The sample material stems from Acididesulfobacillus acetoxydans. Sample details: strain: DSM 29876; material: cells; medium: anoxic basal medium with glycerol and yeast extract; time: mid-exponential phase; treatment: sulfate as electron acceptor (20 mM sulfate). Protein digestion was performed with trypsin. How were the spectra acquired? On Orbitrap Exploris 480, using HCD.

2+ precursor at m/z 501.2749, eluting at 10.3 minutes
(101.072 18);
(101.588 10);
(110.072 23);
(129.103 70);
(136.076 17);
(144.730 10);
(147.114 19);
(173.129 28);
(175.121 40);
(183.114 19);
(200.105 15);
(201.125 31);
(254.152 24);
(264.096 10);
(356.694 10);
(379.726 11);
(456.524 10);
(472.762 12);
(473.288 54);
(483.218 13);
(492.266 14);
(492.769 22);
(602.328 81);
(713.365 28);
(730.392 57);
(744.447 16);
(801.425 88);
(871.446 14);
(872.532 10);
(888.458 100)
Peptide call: LSAQEGLQR, 99%
PTMs: none | Molecular formula: C41H72N14O15 | Calculated monoisotopic mass: 1000.5302 Da | Matched intensity: 69% | Bonds covered: 6 of 8 | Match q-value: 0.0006 | Source protein: Fumarase/histidase, N-terminal (DEACI_1139, A0A8S0XAZ0) | Location: 187-195 | Residues the ladder does not order: G6-Q8
Assigned peaks:
101.072  immonium Q
173.129  a2
175.121  y1
183.114  b2-H2O
200.105  internal AQ
201.125  b2
254.152  b3-H2O
356.694  y6-H2O²⁺
473.288  y4
492.266  precursor-H2O²⁺
602.328  y5
713.365  y6-NH3
730.392  y6
801.425  y7
888.458  y8